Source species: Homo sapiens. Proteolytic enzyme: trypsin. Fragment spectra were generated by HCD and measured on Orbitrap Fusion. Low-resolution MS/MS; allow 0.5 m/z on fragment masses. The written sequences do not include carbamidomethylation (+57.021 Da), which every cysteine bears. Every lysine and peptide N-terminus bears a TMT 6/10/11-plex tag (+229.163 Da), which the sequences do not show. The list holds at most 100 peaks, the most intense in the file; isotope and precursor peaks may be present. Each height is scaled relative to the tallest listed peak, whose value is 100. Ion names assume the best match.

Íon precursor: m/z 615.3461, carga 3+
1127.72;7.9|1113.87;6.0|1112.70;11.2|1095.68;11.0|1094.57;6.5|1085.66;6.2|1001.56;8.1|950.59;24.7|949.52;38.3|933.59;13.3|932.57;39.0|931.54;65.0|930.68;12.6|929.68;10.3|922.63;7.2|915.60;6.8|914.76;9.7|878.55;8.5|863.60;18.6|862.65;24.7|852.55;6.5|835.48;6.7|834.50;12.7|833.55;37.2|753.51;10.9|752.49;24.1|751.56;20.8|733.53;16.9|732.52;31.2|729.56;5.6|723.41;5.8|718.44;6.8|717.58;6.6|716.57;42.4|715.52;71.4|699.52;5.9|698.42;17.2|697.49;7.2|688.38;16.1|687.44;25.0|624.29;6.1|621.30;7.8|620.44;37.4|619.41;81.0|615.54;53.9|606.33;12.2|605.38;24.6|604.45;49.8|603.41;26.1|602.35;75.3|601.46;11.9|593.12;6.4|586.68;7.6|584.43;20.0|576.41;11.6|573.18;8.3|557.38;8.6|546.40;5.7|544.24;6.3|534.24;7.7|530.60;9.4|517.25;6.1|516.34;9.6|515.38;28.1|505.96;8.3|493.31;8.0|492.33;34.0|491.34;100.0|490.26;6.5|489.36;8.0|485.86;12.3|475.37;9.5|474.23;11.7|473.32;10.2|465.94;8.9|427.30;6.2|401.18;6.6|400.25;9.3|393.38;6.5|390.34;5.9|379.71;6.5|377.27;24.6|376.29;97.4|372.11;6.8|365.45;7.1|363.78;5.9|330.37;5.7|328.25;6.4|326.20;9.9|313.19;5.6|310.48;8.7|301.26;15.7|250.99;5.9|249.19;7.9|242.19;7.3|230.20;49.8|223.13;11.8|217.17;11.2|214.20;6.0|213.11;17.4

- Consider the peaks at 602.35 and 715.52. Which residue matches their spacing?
  For a gap of 113.17, the match is leucine or isoleucine (L/I), with residue mass 113.08.

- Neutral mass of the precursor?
  The calculation (m/z − 1.00728) × 3 returns 1843.016 Da.

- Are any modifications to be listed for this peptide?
  The answer is no.

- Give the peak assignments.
  491.34 y2, 376.29 y1, 619.41 y3, 602.35 b4, 715.52 b5, 931.54 b7-H2O, 604.45 b9-H2O++, 716.57 b5 iso1, 932.57 b7-H2O iso1, 949.52 b7, 620.44 y3 iso1, 492.33 y2 iso1, 732.52 y4, 515.38 b3, 603.41 b4 iso1, 687.44 a5, 862.65 b6, 950.59 b7 iso1, 377.27 y1 iso1, 584.43 b4-H2O, 733.53 y4 iso1, 1112.70 b8, 473.32 y2-H2O, 516.34 b3 iso1, 400.25 b2, 878.55 y5-NH3, 697.49 b5-H2O, 1094.57 b8-H2O, 1113.87 b8 iso1

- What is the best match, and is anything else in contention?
  GLDSLFSYLQDK 0.99

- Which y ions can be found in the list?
  y1, y2, y3 and y4.